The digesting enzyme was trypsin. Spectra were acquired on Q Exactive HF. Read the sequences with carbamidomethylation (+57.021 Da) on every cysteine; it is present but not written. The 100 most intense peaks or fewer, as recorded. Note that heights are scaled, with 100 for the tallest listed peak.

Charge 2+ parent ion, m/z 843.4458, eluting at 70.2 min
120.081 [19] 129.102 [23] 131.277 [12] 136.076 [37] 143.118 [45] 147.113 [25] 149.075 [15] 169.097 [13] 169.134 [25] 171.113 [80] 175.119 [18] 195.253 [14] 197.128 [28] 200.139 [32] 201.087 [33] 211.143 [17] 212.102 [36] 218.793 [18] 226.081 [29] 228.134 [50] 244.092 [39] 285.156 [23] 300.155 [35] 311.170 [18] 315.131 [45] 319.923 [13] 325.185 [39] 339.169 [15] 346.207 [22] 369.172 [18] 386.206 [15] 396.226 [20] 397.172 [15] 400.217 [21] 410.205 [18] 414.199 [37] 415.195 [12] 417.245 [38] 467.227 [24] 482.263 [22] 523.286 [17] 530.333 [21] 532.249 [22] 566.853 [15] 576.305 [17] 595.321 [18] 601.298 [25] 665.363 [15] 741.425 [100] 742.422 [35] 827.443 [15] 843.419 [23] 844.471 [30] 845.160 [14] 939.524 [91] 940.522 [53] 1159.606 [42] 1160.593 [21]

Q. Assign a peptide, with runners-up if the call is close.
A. VAENIGYPTPNLAAQK
Conf.: 99%

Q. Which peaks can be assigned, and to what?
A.
ion	m/z
y1-H2O	129.102
Y immonium	136.076
a2	143.118
y1	147.113
b2	171.113
internal NI-CO	200.139
internal AE	201.087
internal PN	212.102
internal EN-H2O	226.081
internal NI	228.134
internal EN	244.092
internal NIG	285.156
b3	300.155
internal AEN	315.131
internal PNL	325.185
y3	346.207
a4	386.206
internal PNLA	396.226
b4-NH3	397.172
y4-NH3	400.217
internal PTPN	410.205
b4	414.199
y4	417.245
internal PTPNL	523.286
y5	530.333
internal PNLAAQ	595.321
y7	741.425
y7 iso1	742.422
y9	939.524
y9 iso1	940.522
y11	1159.606

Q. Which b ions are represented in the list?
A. b2, b3 and b4.

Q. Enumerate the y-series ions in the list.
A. y1, y3, y4, y5, y7, y9 and y11.